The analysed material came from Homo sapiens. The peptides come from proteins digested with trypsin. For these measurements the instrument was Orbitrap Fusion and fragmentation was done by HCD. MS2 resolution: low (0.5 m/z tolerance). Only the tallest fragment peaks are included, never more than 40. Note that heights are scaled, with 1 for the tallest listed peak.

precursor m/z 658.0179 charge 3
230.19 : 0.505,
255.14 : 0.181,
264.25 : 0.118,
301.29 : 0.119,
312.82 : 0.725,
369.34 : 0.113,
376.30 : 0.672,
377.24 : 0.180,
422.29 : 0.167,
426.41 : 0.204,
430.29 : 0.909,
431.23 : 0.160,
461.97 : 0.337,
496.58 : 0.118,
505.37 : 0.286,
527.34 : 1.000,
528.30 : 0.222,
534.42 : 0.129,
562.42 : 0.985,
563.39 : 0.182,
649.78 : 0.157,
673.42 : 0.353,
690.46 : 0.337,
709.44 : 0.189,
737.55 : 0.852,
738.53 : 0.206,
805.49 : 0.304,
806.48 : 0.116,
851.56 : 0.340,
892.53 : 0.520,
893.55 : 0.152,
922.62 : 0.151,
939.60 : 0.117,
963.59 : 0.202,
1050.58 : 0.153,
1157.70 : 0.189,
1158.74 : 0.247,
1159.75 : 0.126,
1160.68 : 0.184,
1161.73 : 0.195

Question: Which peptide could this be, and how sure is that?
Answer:
1. [+229.1629]-AEPPLNASASDQGEK[+229.1629] (almost certain, 99%)

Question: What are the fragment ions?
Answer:
* 264.25 = b3++
* 301.29 = b1
* 312.82 = b4++
* 369.34 = b5++
* 376.30 = y1
* 377.24 = y1 13C
* 426.41 = b6++
* 430.29 = b2
* 431.23 = b2 13C
* 461.97 = b7++
* 496.58 = b8-H2O++
* 505.37 = y2
* 527.34 = b3
* 528.30 = b3 13C
* 562.42 = y3
* 563.39 = y3 13C
* 673.42 = y4-NH3
* 690.46 = y4
* 737.55 = b5
* 738.53 = b5 13C
* 805.49 = y5
* 806.48 = y5 13C
* 851.56 = b6
* 892.53 = y6
* 893.55 = y6 13C
* 922.62 = b7
* 963.59 = y7
* 1050.58 = y8

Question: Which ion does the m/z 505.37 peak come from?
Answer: The ion at m/z 505.37 is y2, corresponding to the last 2 residues (EK), charge 1+.

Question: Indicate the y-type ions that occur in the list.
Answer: y1, y2, y3, y4, y5, y6, y7 and y8.

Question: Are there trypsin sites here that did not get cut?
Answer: Zero missed sites.